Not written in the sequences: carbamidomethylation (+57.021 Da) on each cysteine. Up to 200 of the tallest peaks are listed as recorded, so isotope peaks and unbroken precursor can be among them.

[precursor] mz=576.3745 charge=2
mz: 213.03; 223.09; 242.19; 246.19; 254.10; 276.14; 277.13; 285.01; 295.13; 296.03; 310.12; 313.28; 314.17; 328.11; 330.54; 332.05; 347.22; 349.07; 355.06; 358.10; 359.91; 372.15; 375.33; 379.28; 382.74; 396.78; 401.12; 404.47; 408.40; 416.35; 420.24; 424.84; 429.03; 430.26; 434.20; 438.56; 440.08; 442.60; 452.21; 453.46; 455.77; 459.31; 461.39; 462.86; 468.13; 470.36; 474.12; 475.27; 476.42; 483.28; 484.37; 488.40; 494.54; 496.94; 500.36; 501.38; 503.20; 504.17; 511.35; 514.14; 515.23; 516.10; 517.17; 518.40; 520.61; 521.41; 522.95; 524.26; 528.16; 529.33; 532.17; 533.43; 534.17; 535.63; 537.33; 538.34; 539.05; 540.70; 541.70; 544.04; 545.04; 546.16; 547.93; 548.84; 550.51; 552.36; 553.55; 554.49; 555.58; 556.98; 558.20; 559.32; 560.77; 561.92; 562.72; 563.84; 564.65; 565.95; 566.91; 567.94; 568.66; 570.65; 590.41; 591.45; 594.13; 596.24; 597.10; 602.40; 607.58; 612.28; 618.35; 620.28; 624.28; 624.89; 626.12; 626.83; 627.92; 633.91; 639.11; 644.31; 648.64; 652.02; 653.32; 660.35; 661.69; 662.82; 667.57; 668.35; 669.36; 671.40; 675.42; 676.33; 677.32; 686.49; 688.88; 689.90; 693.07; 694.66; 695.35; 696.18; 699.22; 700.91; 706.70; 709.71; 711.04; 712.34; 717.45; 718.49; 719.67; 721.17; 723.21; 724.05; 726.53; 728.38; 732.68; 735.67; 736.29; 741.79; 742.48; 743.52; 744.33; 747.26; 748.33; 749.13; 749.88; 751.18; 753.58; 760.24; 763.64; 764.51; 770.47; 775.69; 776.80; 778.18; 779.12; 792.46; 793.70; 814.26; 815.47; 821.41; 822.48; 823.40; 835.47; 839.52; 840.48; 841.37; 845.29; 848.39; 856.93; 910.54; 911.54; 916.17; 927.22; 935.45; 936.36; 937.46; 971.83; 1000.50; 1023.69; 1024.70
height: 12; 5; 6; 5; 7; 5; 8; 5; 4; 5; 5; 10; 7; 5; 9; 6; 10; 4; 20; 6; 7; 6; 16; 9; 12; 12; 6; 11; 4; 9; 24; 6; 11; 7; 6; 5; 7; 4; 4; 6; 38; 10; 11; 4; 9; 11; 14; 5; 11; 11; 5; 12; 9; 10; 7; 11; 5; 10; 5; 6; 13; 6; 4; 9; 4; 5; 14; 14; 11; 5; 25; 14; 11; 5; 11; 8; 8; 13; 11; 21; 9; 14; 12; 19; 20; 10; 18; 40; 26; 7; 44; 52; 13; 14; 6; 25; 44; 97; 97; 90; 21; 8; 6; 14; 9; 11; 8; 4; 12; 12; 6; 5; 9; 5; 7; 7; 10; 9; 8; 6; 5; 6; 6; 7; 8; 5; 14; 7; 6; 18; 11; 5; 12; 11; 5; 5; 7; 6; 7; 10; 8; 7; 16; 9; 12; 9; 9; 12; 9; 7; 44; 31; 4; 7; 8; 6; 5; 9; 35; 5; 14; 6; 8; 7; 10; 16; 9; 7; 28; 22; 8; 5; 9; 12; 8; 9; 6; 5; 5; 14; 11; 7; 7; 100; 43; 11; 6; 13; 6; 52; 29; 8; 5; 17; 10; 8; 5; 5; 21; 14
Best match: KIAPAVLVNAR
Chance of being right: 0.98
Other contenders: none in contention
Modified residues: none
Elemental formula: C52H94N16O13
Precursor mass error: +13.7 ppm
Share of listed intensity explained: 16%
Bond coverage: 8 of 10
Neutral mass: 1150.734 Da
Order not shown by the fragments: V6-L7, A10-R11
Peak labels:
  246.19 y2
  459.31 y4
  671.40 y6
  742.48 y7
  839.52 y8
  910.54 y9
  455.77 y9++
  1023.69 y10
  242.19 b2
  313.28 b3
  792.46 b8
  295.13 b3-H2O
  743.52 y7 isotope
  840.48 y8 isotope
  911.54 y9 isotope
  1024.70 y10 isotope

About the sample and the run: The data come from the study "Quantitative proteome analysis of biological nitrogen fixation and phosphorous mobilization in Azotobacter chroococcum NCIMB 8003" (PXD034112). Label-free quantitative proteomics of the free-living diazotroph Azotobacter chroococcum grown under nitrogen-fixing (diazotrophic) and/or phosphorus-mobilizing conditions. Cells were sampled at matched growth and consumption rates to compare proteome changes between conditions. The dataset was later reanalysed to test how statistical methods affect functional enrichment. Recorded for this sample: organism: Azotobacter chroococcum; strain: NCIMB 8003; material: cells. Protein cleavage by trypsin. Fragment spectra were generated by CID and measured on Orbitrap Fusion. Fragments were measured at unit resolution, so match them within 0.5 m/z.